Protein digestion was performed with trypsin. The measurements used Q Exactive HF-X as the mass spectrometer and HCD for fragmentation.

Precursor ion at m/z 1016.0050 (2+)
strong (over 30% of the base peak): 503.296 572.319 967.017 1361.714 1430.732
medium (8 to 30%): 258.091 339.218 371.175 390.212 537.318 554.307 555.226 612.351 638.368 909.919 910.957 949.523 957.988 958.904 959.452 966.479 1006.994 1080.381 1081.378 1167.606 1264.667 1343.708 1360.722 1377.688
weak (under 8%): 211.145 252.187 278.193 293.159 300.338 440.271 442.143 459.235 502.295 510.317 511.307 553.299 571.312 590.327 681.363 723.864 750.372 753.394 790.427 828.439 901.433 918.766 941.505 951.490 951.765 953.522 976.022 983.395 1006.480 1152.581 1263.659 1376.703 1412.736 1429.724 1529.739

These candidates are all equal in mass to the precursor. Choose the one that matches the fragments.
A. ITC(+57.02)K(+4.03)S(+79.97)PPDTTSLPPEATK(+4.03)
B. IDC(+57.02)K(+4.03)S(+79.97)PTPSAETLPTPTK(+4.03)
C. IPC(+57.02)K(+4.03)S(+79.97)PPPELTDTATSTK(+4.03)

C, i.e. IPC(+57.02)K(+4.03)S(+79.97)PPPELTDTATSTK(+4.03). Matched fragment ions of the b and y series: 2 for A, 2 for B and 14 for C.

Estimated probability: 99%
Ion assignments: b2 at 211.145 | y2 at 252.187 | PC(+57.02) internal at 258.091 | C(+57.02)K(+4.03) internal at 293.159 | y3 at 339.218 | b3 at 371.175 | PC(+57.02)K(+4.03) internal at 390.212 | y4 at 440.271 | b4 at 503.296 | y5 at 511.307 | b10-H3PO4++ at 553.299 | b5-H3PO4 at 572.319 | y6 at 612.351 | y13++ at 681.363 | y9 at 941.505 | y17++ at 959.452 | parent-H3PO4++ at 967.017 | parent-H2O++ at 1006.994 | y11 at 1167.606 | y12 at 1264.667 | y13-H2O at 1343.708 | y13 at 1361.714 | y14-H3PO4 at 1430.732